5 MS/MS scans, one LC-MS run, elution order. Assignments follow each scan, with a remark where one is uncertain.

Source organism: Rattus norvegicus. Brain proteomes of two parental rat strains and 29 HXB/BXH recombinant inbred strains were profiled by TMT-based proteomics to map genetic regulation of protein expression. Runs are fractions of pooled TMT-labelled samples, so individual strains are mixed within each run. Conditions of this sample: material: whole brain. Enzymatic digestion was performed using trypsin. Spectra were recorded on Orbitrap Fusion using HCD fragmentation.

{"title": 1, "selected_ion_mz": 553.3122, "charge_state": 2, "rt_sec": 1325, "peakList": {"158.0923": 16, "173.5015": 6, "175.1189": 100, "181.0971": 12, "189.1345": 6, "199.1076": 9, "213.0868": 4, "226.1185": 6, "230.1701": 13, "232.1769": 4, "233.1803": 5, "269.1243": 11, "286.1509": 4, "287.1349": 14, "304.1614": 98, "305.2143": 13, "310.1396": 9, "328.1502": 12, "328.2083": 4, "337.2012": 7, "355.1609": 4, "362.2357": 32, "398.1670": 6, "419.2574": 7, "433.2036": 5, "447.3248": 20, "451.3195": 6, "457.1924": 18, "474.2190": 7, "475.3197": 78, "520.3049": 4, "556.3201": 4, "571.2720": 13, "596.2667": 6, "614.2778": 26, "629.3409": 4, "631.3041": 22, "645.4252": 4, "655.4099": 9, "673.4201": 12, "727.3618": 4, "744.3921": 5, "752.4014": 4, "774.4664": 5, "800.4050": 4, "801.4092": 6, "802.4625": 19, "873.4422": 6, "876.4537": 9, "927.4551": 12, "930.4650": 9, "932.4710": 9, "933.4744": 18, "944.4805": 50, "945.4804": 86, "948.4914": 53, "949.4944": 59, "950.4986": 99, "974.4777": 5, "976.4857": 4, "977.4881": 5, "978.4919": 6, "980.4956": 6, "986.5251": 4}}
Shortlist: {"(tmtpro)-GLPTEER": "99%"}
Share of listed intensity explained: 48%
Ions assigned: 175.12: y1, 304.16: y2, 475.32: b2, 362.24: b1, 614.28: y5-NH3, 631.30: y5, 447.32: a2, 802.46: b5, 457.19: int. PTEE, 158.09: y1-NH3, 287.13: y2-NH3, 305.21: cleaved tag, 181.10: int. PT-H2O, 673.42: b4, 328.15: int. PTE, 310.14: int. PTE-H2O, 655.41: b4-H2O, 199.11: int. PT, 433.20: y3, 744.39: y6, 774.47: a5, 645.43: a4, 727.36: y6-NH3, 286.15: y2-H2O

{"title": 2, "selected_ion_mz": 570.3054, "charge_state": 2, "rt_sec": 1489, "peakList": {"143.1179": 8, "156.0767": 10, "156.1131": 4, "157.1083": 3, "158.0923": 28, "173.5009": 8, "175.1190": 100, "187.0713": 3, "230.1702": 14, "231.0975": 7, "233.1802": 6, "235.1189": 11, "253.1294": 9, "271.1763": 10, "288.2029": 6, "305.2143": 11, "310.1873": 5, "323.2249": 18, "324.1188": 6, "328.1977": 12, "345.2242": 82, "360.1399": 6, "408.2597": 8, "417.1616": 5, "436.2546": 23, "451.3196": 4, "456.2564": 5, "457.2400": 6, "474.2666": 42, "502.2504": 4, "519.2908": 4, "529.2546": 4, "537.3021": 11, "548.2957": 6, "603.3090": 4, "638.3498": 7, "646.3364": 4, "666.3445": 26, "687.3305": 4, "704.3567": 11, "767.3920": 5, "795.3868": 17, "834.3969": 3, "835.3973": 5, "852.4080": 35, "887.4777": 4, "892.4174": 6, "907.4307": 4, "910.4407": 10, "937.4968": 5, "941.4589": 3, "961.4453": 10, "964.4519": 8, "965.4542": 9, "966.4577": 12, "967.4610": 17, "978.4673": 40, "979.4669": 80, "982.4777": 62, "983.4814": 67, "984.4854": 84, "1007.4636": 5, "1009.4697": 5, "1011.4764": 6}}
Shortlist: {"(tmtpro)-MTEDALR": "60%"}
Ions assigned: 175.12: y1, 474.27: y4, 852.41: b5, 158.09: y1-NH3, 666.34: b3, 436.25: b1, 305.21: cleaved tag, 704.36: y6, 537.30: b2, 271.18: y2-NH3, 408.26: a1, 638.35: a3, 288.20: y2, 457.24: y4-NH3, 417.16: int. TEDA, 456.26: y4-H2O, 687.33: y6-NH3, 603.31: y5, 519.29: b2-H2O, 157.11: y1-H2O, 834.40: b5-H2O

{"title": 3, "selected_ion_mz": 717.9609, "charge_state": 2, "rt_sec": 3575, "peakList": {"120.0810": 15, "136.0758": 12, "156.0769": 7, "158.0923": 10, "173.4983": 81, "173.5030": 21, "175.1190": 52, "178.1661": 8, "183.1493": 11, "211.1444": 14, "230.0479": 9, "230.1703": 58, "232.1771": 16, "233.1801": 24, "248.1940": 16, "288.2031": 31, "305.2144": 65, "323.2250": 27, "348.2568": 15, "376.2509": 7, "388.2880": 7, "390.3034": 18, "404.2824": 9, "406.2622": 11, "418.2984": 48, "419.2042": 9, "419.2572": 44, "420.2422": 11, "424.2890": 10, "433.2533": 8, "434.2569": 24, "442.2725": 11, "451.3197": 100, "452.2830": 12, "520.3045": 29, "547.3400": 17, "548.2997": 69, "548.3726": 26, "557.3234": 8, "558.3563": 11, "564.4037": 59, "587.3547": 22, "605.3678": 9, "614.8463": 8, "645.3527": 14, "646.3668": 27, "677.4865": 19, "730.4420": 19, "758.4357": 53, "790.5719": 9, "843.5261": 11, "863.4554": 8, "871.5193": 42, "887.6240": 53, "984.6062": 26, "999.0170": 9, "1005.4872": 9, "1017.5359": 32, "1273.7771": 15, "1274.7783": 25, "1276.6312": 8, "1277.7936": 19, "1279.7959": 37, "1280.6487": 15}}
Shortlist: {"(tmtpro)-NEPLIIK(tmtpro)": "99%"}
Share of listed intensity explained: 40%
Ions assigned: 451.32: y1, 548.30: b2, 305.21: cleaved tag, 564.40: y2, 887.62: y5, 758.44: b4, 419.26: b1, 871.52: b5, 520.30: a2, 984.61: b6, 730.44: a4, 677.49: y3, 645.35: b3, 843.53: a5, 790.57: y4

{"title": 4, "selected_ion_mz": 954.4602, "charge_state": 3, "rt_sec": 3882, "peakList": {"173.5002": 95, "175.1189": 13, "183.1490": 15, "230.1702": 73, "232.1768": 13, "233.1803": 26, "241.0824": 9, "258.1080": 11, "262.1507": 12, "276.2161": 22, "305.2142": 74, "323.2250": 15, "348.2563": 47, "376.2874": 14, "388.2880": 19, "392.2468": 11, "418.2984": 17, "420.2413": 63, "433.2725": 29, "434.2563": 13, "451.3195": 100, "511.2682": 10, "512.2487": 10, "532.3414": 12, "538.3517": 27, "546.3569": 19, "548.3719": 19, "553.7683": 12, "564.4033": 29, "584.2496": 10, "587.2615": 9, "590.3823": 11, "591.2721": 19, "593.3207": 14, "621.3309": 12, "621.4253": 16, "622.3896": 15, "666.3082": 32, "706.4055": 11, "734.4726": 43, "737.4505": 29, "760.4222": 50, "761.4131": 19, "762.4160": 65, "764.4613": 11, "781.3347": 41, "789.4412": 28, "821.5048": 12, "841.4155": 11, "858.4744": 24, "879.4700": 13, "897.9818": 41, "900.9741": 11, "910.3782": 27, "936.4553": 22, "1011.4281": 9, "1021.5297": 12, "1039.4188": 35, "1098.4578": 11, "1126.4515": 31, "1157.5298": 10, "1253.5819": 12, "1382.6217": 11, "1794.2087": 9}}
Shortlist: {"(tmtpro)-QIQDMTPLSEQEMNAHLAEESR": "90%"}
Share of listed intensity explained: 15%
Ions assigned: 305.21: cleaved tag, 433.27: b1, 789.44: b4, 546.36: b2, 591.27: y5, 175.12: y1, 1021.53: b6, 262.15: y2, 841.42: y7, 1157.53: y10

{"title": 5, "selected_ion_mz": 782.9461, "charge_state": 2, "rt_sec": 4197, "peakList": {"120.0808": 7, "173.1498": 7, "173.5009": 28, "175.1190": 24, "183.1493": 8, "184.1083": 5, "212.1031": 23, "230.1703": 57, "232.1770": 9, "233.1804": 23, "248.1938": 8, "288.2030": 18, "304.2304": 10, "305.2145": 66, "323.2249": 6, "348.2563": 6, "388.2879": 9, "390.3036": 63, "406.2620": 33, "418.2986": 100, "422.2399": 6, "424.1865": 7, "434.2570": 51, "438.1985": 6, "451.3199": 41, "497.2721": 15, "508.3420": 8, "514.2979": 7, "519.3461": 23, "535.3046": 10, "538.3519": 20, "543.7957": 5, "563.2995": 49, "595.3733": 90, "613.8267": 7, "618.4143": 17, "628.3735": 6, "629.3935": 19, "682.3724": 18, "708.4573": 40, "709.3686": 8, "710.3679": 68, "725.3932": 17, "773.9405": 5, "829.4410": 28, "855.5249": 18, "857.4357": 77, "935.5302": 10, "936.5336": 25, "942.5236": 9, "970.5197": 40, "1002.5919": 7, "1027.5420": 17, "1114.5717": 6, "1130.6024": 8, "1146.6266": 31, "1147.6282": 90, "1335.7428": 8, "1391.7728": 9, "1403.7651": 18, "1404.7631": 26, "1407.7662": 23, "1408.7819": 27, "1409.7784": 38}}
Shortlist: {"(tmtpro)-EEFFIGSK(tmtpro)": "99%"}
Share of listed intensity explained: 45%
Ions assigned: 595.37: y3, 857.44: b4, 710.37: b3, 305.21: cleaved tag, 434.26: b1, 563.30: b2, 451.32: y1, 970.52: b5, 708.46: y4, 406.26: a1, 829.44: a4, 538.35: y2, 682.37: a3, 855.52: y5, 1027.54: b6, 535.30: a2, 942.52: a5, 120.08: immonium F, 1002.59: y6, 424.19: int. EFF, 1114.57: b7, 773.94: precursor-H2O++